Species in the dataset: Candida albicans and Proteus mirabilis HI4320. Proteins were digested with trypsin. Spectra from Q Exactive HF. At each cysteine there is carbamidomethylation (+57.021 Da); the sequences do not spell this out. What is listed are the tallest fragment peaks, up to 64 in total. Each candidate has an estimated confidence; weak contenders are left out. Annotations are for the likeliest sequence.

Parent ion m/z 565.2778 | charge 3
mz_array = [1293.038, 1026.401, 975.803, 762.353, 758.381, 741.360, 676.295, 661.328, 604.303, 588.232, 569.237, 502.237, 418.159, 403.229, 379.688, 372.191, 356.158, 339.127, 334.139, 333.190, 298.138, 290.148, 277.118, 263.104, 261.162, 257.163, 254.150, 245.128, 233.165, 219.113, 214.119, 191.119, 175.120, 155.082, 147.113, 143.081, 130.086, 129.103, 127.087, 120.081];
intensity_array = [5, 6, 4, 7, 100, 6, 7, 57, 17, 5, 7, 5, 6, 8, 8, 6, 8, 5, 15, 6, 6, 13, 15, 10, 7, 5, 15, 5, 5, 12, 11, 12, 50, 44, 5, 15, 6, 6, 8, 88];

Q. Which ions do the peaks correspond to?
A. y1 +R (175.120), y2 +D (290.148), y3 +I (403.229), y5 +SN (604.303), y6 +G (661.328), y7 +P (758.381), b2 +AA (143.081), b3 +A (214.119), b7 (676.295), y7-NH3 (741.360), int. PG-CO (127.087), int. PG (155.082), int. AF-CO (191.119), int. AF (219.113), int. FI-CO (233.165), int. FI (261.162), int. FE (277.118), int. FEG (334.139), int. PGSN (356.158), int. GSNI (372.191), immonium F (120.081)

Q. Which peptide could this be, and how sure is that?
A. AAAFEGEFIPGSNIDR
Est. probability: 0.99

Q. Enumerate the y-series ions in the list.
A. y1, y2, y3, y5, y6 and y7.

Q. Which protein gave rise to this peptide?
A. Large ribosomal subunit protein uL10 (rplJ, B4EYV1, Proteus mirabilis), residues 110 to 125.